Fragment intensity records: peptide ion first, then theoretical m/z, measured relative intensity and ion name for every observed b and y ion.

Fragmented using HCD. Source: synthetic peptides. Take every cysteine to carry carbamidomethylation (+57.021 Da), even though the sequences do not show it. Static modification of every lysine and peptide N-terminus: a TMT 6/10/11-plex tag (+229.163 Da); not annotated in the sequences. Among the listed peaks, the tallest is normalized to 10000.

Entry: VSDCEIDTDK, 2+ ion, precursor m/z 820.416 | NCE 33
329.24, 4800 b1
376.28, 10000 y1
416.27, 1100 b2
491.30, 1100 y2
531.30, 7002 b3
592.35, 6401 y3
691.33, 800 b4
707.38, 2000 y4
933.45, 1300 b6
949.50, 800 y6
1048.48, 3999 b7
1109.53, 2500 y7
1149.53, 400 b8
1224.56, 600 y8
1264.56, 3101 b9
1311.59, 2100 y9

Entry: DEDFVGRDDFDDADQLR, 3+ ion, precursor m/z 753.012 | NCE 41
175.12, 5298 y1
288.20, 700 y2
345.20, 2300 b1
416.26, 3201 y3
474.24, 1600 b2
524.77, 100 b7(2+)
531.29, 300 y4
582.28, 300 b8(2+)
589.27, 10000 b3
602.33, 1700 y5
639.79, 900 b9(2+)
717.35, 800 y6
736.34, 2400 b4
770.84, 500 b11(2+)
828.35, 500 b12(2+)
832.38, 300 y7
835.40, 600 b5
892.42, 300 b6
921.39, 200 b14(2+)
979.45, 400 y8
1094.47, 200 y9
1209.50, 200 y10

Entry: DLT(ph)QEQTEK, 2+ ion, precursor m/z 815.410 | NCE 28
345.20, 9199 b1
376.28, 8501 y1
458.28, 4900 b2
505.32, 2500 y2
606.37, 3999 y3
639.30, 1600 b3
734.42, 5498 y4
863.47, 4500 y5
896.40, 2200 b5
991.53, 10000 y6
1024.45, 1000 b6
1254.55, 900 b8

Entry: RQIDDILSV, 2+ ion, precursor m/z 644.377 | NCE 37
118.09, 300 y1
205.12, 1300 y2
371.72, 1400 b4(2+)
429.24, 10000 b5(2+)
485.78, 2100 b6(2+)
542.32, 1500 b7(2+)
585.84, 700 b8(2+)
742.44, 300 b4
857.47, 1801 b5
970.55, 800 b6
1083.64, 300 b7

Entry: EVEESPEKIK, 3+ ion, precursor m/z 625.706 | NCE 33
359.21, 5601 b1
376.28, 6401 y1
423.81, 7402 y3(2+)
458.28, 2100 b2
489.36, 2600 y2
536.86, 5400 y5(2+)
580.38, 10000 y6(2+)
587.32, 3201 b3
644.90, 3701 y7(2+)
693.88, 4299 b8(2+)
709.42, 4600 y8(2+)
716.37, 4199 b4
750.42, 4299 b9(2+)
758.95, 5801 y9(2+)
803.40, 2200 b5
1029.49, 1400 b7

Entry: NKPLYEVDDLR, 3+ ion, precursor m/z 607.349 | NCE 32
175.12, 800 y1
288.20, 9600 y2
344.21, 200 b1
351.24, 1200 b2(2+)
403.23, 700 y3
456.31, 700 b4(2+)
537.84, 600 b5(2+)
602.36, 1500 b6(2+)
617.33, 200 y5
651.89, 500 b7(2+)
701.47, 200 b2
709.41, 1500 b8(2+)
738.92, 200 y10(2+)
746.37, 200 y6
766.92, 10000 b9(2+)
823.46, 300 b10(2+)
909.43, 200 y7
1119.57, 500 y9

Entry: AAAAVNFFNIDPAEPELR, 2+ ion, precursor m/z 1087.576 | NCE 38
175.12, 1700 y1
288.20, 2800 y2
301.21, 2500 b1
372.24, 3000 b2
443.28, 4099 b3
514.32, 7700 b4
613.39, 2100 b5
643.34, 100 y5
727.43, 1700 b6
811.43, 10000 y7
874.50, 800 b7
926.46, 200 y8
1021.57, 300 b8
1135.61, 400 b9
1153.58, 100 y10
1248.69, 100 b10
1300.65, 200 y11
1363.72, 600 b11
1447.72, 100 y12
1561.76, 200 y13

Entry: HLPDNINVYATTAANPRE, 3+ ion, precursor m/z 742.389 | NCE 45
240.66, 300 b2(2+)
289.19, 200 b3(2+)
304.16, 100 y2
346.70, 3000 b4(2+)
367.23, 9902 b1
401.21, 1801 y3
403.72, 5601 b5(2+)
460.26, 1500 b6(2+)
480.31, 10000 b2
515.26, 500 y4
517.29, 600 b7(2+)
566.82, 200 b8(2+)
586.29, 800 y5
657.33, 900 y6
692.39, 1600 b4
758.38, 600 y7
806.44, 2400 b5
859.43, 700 y8
919.52, 300 b6
930.46, 700 y9
1033.56, 300 b7
1093.53, 500 y10

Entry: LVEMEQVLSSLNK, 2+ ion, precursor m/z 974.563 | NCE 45
343.25, 10000 b1
376.28, 2500 y1
442.32, 5000 b2
490.32, 2100 y2
571.37, 7998 b3
603.40, 700 y3
690.43, 800 y4
702.41, 2800 b4
777.47, 1000 y5
803.44, 1200 y12(2+)
831.45, 3799 b5
890.55, 600 y6
959.51, 3201 b6
989.62, 200 y7
1058.58, 700 b7
1171.66, 200 b8

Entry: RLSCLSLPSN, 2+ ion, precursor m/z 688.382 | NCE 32
133.06, 200 y1
220.09, 900 y2
317.15, 10000 y3
473.77, 4299 b6(2+)
530.31, 5801 b7(2+)
622.36, 3799 b9(2+)
859.50, 500 b5
946.53, 2100 b6
1059.62, 5298 b7

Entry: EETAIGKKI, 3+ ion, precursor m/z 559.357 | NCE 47
359.21, 7900 b1
452.32, 1600 y4(2+)
488.26, 7700 b2
489.36, 4800 y2
508.87, 1100 y5(2+)
544.38, 1100 y6(2+)
589.30, 7900 b3
594.36, 700 b7(2+)
594.91, 800 y7(2+)
659.43, 700 y8(2+)
660.34, 10000 b4
773.42, 4800 b5
830.45, 1700 b6
846.62, 500 y3
903.64, 3000 y4
1016.72, 900 y5

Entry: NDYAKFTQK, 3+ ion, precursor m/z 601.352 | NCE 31
344.21, 1200 b1
376.28, 3101 y1
459.24, 7002 b2
504.33, 1600 y2
525.80, 2900 b5(2+)
555.36, 1100 y5(2+)
590.88, 1500 y6(2+)
599.34, 2300 b6(2+)
605.38, 2400 y3
622.30, 800 b3
649.86, 1500 b7(2+)
672.41, 10000 y7(2+)
693.34, 700 b4
713.89, 1600 b8(2+)
729.92, 2300 y8(2+)
752.45, 2400 y4